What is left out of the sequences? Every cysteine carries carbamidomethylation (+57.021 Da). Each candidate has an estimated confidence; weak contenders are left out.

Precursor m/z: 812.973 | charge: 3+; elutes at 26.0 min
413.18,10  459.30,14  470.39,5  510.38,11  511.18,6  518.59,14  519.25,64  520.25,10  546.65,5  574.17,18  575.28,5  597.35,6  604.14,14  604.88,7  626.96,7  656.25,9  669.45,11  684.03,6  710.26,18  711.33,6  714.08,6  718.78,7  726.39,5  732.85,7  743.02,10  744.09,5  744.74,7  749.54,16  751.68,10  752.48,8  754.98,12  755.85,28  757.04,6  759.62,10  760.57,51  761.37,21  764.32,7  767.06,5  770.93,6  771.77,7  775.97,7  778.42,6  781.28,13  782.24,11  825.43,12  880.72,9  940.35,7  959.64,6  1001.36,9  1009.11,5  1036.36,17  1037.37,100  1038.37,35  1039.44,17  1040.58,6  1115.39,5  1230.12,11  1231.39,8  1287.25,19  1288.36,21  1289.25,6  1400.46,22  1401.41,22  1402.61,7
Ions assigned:
1037.37  y8
519.25  b5 or y8++
1038.37  y8 isotope
755.85  y19+++
1401.41  b13 isotope
1400.46  b13
1287.25  b12
710.26  y5
574.17  y4
749.54  b14++
604.14  y10++
459.30  y3
825.43  y6
1230.12  b11
751.68  b20+++
413.18  y6++
1001.36  b9
656.25  b6
718.78  y12++
940.35  y7
711.33  y5 isotope
1115.39  b10
575.28  y4 isotope
Peptide call: GDACDHDDDNDGIPDDK(+8)DNCR(+10)
Match probability: 99%
Mods: a heavy SILAC label on K17 and a heavy SILAC label on R21; Chemical formula: C78[13C]12H135N25[15N]6O44S2; Calculated mass: 2435.8945 Da; Bonds covered: 13 of 20; Source protein: Thrombospondin-1 (THBS1, P07996); Protein positions: 891-911; Organism: Homo sapiens; Precursor neutral mass: 2435.897 Da

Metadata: Sample from Homo sapiens. Recorded for this sample: strain: RPE-1; material: cell lysate; extract: GFP nanotrap immunoprecipitation; silac channels: GFP (light), GFP-SNX3 (medium), GFP-SNX12 (heavy). The proteins were cleaved with trypsin. Mass spectrometer LTQ Orbitrap Velos, fragmentation CID. MS2 resolution: low (0.5 m/z tolerance).